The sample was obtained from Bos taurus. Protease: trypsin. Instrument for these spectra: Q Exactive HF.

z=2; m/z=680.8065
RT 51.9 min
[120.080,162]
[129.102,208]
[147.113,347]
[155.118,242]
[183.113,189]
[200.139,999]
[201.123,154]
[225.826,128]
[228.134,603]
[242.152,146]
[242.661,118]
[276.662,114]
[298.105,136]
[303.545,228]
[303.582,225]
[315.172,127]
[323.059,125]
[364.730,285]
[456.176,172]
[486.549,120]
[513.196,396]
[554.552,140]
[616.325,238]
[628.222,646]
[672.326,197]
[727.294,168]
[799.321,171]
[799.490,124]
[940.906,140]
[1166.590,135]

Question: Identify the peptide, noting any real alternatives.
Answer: NLSTFAVDGGTC[Trioxidation]K, 90%

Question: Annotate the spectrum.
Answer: 120.080 -> imm. F | 129.102 -> y1-H2O | 147.113 -> y1 | 183.113 -> int LS-H2O | 200.139 -> a2 | 201.123 -> int LS | 228.134 -> b2 | 298.105 -> y2 | 456.176 -> y4 | 513.196 -> y5 | 628.222 -> y6 | 727.294 -> y7

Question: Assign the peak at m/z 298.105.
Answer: At m/z 298.105: y2, corresponding to the last 2 residues (CK), charge 1+.

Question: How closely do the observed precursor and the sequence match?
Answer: The error is +0.6 ppm, given a calculated m/z of 680.8061.